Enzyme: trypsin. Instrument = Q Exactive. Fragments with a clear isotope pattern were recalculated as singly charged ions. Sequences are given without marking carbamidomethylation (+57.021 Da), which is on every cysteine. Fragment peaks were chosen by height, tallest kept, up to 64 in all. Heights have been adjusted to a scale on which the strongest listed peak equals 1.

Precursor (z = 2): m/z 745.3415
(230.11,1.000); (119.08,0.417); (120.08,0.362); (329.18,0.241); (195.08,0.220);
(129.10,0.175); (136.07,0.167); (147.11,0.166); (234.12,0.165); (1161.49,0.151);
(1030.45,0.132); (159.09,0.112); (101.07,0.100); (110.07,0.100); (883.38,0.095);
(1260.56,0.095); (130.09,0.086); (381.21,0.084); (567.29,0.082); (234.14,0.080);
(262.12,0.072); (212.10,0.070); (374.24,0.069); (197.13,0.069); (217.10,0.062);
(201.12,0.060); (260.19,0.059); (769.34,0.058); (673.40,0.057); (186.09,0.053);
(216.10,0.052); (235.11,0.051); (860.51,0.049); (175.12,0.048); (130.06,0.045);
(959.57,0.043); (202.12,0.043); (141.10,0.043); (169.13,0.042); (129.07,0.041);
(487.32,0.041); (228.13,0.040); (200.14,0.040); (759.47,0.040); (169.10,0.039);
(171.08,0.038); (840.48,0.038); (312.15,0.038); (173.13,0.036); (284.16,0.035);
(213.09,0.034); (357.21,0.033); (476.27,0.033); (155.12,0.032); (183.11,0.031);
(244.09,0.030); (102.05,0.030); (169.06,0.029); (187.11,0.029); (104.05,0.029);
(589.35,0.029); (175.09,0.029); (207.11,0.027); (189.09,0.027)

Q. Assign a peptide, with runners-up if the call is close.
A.
- TQVMFNSDWFSK - secure, 99%

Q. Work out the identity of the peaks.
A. 230.11 [b2], 120.08 [immonium F], 329.18 [b3], 129.10 [y1-H2O], 147.11 [y1], 234.12 [internal-FN-CO], 1161.49 [y9], 1030.45 [y8], 159.09 [immonium W], 101.07 [immonium Q], 883.38 [y7], 1260.56 [y10], 130.09 [y1-NH3], 381.21 [y3], 567.29 [y4], 234.14 [y2], 262.12 [internal-FN], 212.10 [b2-H2O], 217.10 [internal-FS-H2O], 769.34 [y6], 235.11 [internal-FS], 202.12 [a2], 228.13 [internal-QV], 200.14 [internal-QV-CO], 312.15 [b3-NH3], 213.09 [b2-NH3], 104.05 [immonium M], 207.11 [internal-FS-CO]

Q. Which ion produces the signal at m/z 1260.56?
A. What appears at m/z 1260.56 is y10, namely the last 10 residues (VMFNSDWFSK), charge 1+.

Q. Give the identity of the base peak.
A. m/z 230.11, ion b2, the first 2 residues (TQ), charge 1+.

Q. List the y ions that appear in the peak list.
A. y1, y2, y3, y4, y6, y7, y8, y9 and y10.

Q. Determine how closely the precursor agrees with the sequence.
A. The error is -1.5 ppm, given a calculated m/z of 745.3427.